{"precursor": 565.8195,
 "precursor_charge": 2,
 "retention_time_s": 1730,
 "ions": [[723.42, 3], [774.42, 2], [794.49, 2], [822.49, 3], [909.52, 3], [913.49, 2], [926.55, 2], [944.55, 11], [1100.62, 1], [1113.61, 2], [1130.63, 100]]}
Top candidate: SLRLRNVSW
Estimated probability: 90%
Other contenders: none close
Share of listed intensity explained: 87%
From protein: Monocyte differentiation antigen CD14 (CD14, P08571)
Protein positions: 146-154
Species: Homo sapiens
Measured neutral mass: 1129.624 Da
Residues whose order the peaks leave open: S1-R3, L4-S8
Peak annotations: prec at 1130.63, b7-NH3 at 822.49, b6-NH3 at 723.42, b8-NH3 at 909.52, y7-NH3 at 913.49, b8 at 926.55, y6 at 774.42

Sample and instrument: Material from Homo sapiens was analysed. Experimental condition: material: pleural effusion cells; clinical group: epithelioid malignant pleural mesothelioma; extract: HLA class I peptides (W6/32 immunoprecipitation). These peptides were analyzed without prior protease digestion. What were the spectra measured on? Bruker Daltonics timsTOF series.